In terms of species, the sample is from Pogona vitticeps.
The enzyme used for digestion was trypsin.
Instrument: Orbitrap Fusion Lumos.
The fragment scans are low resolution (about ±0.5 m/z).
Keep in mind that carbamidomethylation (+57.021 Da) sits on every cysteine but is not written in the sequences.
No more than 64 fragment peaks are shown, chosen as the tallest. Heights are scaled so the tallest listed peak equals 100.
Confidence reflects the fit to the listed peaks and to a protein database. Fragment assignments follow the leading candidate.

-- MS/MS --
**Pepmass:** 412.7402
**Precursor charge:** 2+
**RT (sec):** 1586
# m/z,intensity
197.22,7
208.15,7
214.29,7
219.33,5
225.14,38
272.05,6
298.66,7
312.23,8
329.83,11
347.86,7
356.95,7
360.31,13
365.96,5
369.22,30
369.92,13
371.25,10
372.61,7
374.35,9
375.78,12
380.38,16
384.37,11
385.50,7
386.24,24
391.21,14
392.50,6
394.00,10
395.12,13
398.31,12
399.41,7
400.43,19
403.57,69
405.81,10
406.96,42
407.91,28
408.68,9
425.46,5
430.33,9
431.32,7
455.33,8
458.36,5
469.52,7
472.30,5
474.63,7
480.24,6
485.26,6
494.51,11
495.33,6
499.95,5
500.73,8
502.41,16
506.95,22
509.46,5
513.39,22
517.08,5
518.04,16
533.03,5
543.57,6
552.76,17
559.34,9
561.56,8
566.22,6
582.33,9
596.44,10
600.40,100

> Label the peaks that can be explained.
400.43 → y3 +KPR
513.39 → y4 +L
600.40 → y5 +S
369.22 → y6^2+ +H
225.14 → b2 +SH
312.23 → b3 +S
197.22 → a2
403.57 → prec-18^2+

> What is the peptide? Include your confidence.
* SHSLKPR (confidence 0.98)

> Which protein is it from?
Putative monooxygenase p33MONOX (KIAA1191, A0A6J0TEH3), residues 294 to 300.